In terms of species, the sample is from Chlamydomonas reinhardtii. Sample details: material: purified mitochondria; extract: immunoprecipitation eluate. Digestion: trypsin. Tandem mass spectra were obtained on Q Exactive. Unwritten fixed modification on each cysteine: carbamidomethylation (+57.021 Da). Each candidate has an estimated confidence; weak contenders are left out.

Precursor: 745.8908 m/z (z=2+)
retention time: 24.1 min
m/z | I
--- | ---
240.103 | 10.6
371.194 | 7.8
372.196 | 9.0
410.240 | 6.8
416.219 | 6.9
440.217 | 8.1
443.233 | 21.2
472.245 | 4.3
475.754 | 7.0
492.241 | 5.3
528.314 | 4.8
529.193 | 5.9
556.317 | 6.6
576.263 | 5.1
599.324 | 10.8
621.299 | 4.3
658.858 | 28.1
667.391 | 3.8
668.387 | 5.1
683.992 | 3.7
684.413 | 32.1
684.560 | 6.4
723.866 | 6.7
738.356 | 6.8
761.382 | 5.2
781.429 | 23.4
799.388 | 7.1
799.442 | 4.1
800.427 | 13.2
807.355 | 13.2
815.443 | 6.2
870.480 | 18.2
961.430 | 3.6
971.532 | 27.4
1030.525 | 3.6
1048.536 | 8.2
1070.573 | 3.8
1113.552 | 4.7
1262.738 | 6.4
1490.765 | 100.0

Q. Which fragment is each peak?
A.
371.194  b4-H2O
443.233  y5
556.317  y6
599.324  y12-H2O^2
621.299  b6
658.858  y13^2
667.391  y7-NH3
684.413  y7
781.429  y8-H2O
799.442  y8
807.355  b8
870.480  y9
971.532  y10
1030.525  b10-H2O
1048.536  b10
1490.765  p

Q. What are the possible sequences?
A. SSTLMTADKLGPGGR
Chance of being right: 0.99
Runners-up: n/a

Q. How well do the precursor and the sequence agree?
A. Computed m/z 745.8852, giving +7.5 ppm error.

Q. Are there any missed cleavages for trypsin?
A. 1, located after K9.

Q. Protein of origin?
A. Putative NADH:ubiquinone oxidoreductase 39 kDa subunit (CHLRE_10g434450v5, Q6V506), residues 34 to 48.